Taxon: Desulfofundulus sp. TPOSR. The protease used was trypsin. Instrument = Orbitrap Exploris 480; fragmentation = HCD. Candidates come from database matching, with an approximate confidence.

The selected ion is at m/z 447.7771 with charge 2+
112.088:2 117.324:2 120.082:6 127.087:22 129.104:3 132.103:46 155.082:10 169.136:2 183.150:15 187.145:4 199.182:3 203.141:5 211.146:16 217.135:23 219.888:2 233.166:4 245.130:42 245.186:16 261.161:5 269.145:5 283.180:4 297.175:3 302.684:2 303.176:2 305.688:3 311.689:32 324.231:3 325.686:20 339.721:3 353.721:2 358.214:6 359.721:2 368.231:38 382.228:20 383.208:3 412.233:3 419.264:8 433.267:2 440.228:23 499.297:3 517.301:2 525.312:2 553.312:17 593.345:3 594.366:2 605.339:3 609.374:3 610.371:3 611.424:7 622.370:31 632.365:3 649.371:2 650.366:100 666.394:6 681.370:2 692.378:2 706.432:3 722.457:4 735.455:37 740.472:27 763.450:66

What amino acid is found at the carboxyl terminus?
It is leucine or isoleucine (L/I).

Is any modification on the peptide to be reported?
Modifications to report: none.

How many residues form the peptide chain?
8 residues in total.

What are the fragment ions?
y1 = 132.103; y2 = 245.186; y5 = 611.424; y6 = 740.472; y7²⁺ = 419.264; b2 = 155.082; b4 = 440.228; b5²⁺ = 269.145; b6 = 650.366; b6²⁺ = 325.686; b7 = 763.450; b7²⁺ = 382.228; y6-H2O = 722.457; a2 = 127.087; a4 = 412.233; a6 = 622.370; a7 = 735.455; int. PL-CO = 183.150; int. PL = 211.146; int. PLL = 324.231; int. PER = 383.208; int. PERPL = 593.345; int. PERPLL = 706.432; imm R-NH3 = 112.088

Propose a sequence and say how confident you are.
GPERPLLL
P(correct): 99%
Other contenders: none close

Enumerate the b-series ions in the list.
b2, b4, b5, b6 and b7.

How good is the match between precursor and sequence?
With a calculated m/z of 447.7740, the error comes to +6.9 ppm.

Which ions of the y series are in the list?
y1, y2, y5, y6 and y7.